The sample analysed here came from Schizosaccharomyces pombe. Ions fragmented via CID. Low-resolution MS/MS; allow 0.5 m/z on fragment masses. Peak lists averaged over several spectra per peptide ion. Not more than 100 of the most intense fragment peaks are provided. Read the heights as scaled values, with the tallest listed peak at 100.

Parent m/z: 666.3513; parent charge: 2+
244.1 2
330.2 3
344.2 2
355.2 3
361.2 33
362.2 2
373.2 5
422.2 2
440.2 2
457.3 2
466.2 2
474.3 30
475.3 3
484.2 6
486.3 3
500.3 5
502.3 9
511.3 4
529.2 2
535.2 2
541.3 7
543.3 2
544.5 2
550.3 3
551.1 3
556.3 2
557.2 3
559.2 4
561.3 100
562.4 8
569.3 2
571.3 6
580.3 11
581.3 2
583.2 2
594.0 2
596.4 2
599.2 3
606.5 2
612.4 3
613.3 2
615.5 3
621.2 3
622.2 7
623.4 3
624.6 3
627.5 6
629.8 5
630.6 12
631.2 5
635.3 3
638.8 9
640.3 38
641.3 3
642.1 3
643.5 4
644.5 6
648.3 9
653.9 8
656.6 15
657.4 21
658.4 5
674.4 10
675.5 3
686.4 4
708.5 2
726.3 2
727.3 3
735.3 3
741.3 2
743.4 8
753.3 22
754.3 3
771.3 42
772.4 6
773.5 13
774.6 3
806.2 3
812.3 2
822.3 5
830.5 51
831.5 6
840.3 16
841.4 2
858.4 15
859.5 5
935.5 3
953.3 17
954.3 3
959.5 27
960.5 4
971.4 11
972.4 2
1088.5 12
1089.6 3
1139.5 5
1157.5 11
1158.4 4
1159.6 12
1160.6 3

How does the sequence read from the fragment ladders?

With m/z 666.3513 and charge 2+, the precursor has a neutral mass of 1330.688 Da.

y ions read from the C-terminal end; the starting point is water plus a proton (19.018):
y2 361.2: +342.2 = possibly R + W
y3 474.3: +113.1 = L/I
y4 561.3: +87.0 = S
y5 674.4: +113.1 = L/I
y6 773.5: +99.1 = V
y7 830.5: +57.0 = G
y8 959.5: +129.0 = E
y9 1088.5: +129.0 = E
y10 1159.6: +71.1 = A
Remainder from the last y ion to MH+: 172.1 = possibly A + T, or D + G

Beginning at a proton (1.007), read the b ions from the N-terminus:
b(n) 244.1: +243.1 = possibly D + K/Q, or E + N, or G + W, or R + S
b(n) 373.2: +129.1 = E
b(n) 502.3: +129.1 = E
b(n) 559.2: +56.9 = G
b(n) 771.3: +212.1 = possibly D + P, or L/I + V
b(n) 858.4: +87.1 = S
b(n) 971.4: +113.0 = L/I
b(n) 1157.5: +186.1 = W
Remainder from the last b ion to MH+ minus water: 156.2 = R

These steps get as far as <gap 172.1>AEEGVLSLWR, leaving the gaps open. I and L are not distinguished.

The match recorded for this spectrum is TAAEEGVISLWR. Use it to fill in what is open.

The gap of 172.1 is TA, calculated 172.085.
Total: 1330.688 Da calculated, 1330.688 Da from the precursor.

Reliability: very strong, 99%
Fragment assignments:
m/z 244.1: b3
m/z 344.2: y2-NH3
m/z 355.2: b4-H2O
m/z 361.2: y2
m/z 362.2: y2 13C
m/z 373.2: b4
m/z 474.3: y3
m/z 475.3: y3 13C
m/z 484.2: b5-H2O
m/z 502.3: b5
m/z 541.3: b6-H2O
m/z 543.3: y4-H2O
m/z 559.2: b6
m/z 561.3: y4
m/z 562.4: y4 13C
m/z 580.3: y10²⁺
m/z 640.3: b7-H2O
m/z 641.3: b7-H2O 13C
m/z 674.4: y5
m/z 675.5: y5 13C
m/z 743.4: a8
m/z 753.3: b8-H2O
m/z 754.3: b8-H2O 13C
m/z 771.3: b8
m/z 772.4: b8 13C
m/z 773.5: y6
m/z 774.6: y6 13C
m/z 830.5: y7
m/z 831.5: y7 13C
m/z 840.3: b9-H2O
m/z 858.4: b9
m/z 859.5: b9 13C
m/z 959.5: y8
m/z 960.5: y8 13C
m/z 971.4: b10
m/z 972.4: b10 13C
m/z 1088.5: y9
m/z 1089.6: y9 13C
m/z 1139.5: b11-H2O
m/z 1157.5: b11
m/z 1158.4: b11 13C
m/z 1159.6: y10
m/z 1160.6: y10 13C